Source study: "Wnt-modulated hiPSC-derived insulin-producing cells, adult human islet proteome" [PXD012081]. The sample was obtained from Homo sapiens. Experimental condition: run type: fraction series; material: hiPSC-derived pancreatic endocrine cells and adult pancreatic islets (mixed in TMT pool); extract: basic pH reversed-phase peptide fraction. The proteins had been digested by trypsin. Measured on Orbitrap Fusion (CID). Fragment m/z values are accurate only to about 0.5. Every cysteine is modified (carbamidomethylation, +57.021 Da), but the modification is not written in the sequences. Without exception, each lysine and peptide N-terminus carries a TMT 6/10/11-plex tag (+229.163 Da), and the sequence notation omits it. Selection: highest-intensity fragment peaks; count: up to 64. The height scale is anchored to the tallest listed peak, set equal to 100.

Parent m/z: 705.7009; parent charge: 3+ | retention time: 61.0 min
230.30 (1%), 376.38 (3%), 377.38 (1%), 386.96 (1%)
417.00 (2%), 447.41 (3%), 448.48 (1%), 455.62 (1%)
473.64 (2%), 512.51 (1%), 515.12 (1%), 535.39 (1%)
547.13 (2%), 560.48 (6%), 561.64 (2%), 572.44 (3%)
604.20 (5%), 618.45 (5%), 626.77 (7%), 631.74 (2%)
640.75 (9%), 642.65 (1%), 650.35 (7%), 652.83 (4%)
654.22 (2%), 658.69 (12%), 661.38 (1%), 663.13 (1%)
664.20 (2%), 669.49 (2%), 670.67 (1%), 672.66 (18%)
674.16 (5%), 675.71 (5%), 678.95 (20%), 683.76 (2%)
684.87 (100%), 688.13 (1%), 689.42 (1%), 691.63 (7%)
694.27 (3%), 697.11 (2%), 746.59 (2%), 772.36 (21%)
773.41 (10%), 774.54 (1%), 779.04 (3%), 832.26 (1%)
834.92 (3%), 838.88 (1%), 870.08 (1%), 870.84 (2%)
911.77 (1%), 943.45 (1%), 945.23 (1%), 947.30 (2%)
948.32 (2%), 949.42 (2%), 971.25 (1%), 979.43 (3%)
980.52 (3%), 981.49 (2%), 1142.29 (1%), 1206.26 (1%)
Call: FASHCLM(ox)NHPDLAK
Estimated probability: 0.99
Mods: oxidation on M7 | Elemental formula: C87[13C]8H149N23[15N]2O25S2 | Precursor mass error: +0.1 ppm | Bonds covered: 7 of 13 | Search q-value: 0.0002 | Measured neutral mass: 2114.081 Da | Order not shown by the fragments: F1-M7
Annotation:
230.30 (1%) [none], 376.38 (3%) [y(1)+], 377.38 (1%) [none], 386.96 (1%) [none]
417.00 (2%) [none], 447.41 (3%) [y(2)+], 448.48 (1%) [none], 455.62 (1%) [none]
473.64 (2%) [none], 512.51 (1%) [none], 515.12 (1%) [none], 535.39 (1%) [none]
547.13 (2%) [b(7)++], 560.48 (6%) [y(3)+], 561.64 (2%) [y(3)+ isotope], 572.44 (3%) [none]
604.20 (5%) [b(8)++], 618.45 (5%) [none], 626.77 (7%) [none], 631.74 (2%) [none]
640.75 (9%) [none], 642.65 (1%) [none], 650.35 (7%) [none], 652.83 (4%) [none]
654.22 (2%) [none], 658.69 (12%) [none], 661.38 (1%) [none], 663.13 (1%) [none]
664.20 (2%) [none], 669.49 (2%) [none], 670.67 (1%) [none], 672.66 (18%) [b(9)++]
674.16 (5%) [none], 675.71 (5%) [y(4)+], 678.95 (20%) [none], 683.76 (2%) [none]
684.87 (100%) [none], 688.13 (1%) [none], 689.42 (1%) [none], 691.63 (7%) [none]
694.27 (3%) [none], 697.11 (2%) [none], 746.59 (2%) [none], 772.36 (21%) [y(5)+]
773.41 (10%) [y(5)+ isotope], 774.54 (1%) [none], 779.04 (3%) [none], 832.26 (1%) [none]
834.92 (3%) [none], 838.88 (1%) [none], 870.08 (1%) [none], 870.84 (2%) [none]
911.77 (1%) [none], 943.45 (1%) [none], 945.23 (1%) [none], 947.30 (2%) [none]
948.32 (2%) [none], 949.42 (2%) [none], 971.25 (1%) [none], 979.43 (3%) [none]
980.52 (3%) [none], 981.49 (2%) [none], 1142.29 (1%) [none], 1206.26 (1%) [none]